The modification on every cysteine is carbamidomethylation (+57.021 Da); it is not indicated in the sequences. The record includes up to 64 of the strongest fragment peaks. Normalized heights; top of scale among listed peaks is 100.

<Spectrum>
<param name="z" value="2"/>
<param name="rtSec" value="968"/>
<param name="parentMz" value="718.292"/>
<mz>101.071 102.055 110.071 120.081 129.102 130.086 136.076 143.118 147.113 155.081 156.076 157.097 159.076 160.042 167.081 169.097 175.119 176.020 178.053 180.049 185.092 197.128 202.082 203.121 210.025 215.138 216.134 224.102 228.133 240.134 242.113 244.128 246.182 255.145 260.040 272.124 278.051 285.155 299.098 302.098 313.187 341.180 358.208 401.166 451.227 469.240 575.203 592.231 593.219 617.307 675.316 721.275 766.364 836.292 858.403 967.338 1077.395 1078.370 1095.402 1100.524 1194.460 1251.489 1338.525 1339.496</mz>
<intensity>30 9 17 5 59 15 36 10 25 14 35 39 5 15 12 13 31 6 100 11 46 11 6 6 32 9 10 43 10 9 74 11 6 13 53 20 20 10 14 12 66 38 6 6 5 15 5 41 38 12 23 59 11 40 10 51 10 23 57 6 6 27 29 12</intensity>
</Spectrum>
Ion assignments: [(175.119, "y1+ +R"), (592.231, "y4+ +PCC"), (721.275, "y5+ +Q(deam)"), (836.292, "y6+ +D"), (967.338, "y7+ +M"), (1095.402, "y8+ +Q"), (1194.460, "y9+ +V"), (1251.489, "y10+ +G"), (1338.525, "y11+ +S"), (185.092, "b2+ +PS"), (242.113, "b3+ +G"), (341.180, "b4+ +V"), (469.240, "b5+ +Q"), (575.203, "y4-NH3+"), (1077.395, "y8-H2O+"), (1078.370, "y8-NH3+"), (167.081, "b2-H2O+"), (224.102, "b3-H2O+"), (451.227, "b5-H2O+"), (157.097, "a2+"), (313.187, "a4+"), (228.133, "int VQ"), (244.128, "int SGV"), (285.155, "int GVQ"), (101.071, "imm(Q)")]
Best candidate: PSGVQMDQ(deam)PCCR 99%
Molecular formula: C55H90N18O21S3; Share of listed intensity explained: 52%; Bonds covered: 9 of 11; From protein: Endophilin-A1 (SH3GL2, Q99962); Protein positions: 285-296; Order taken from the database: P9-C11

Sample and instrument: Organism: Homo sapiens. Post-mortem brain tissue from a person with dementia was separated by ultracentrifugation into soluble and aggregated (amyloidal plaque) protein fractions to profile their proteomes and protein deamidation. Tryptic peptides of each preparation were fractionated by ERLIC and each fraction analysed by LC-MS/MS. Sample details: run type: fraction series; material: post-mortem brain tissue; clinical group: dementia; fraction: ERLIC fraction 07. The proteins had been digested by trypsin. Tandem mass spectra were obtained by HCD.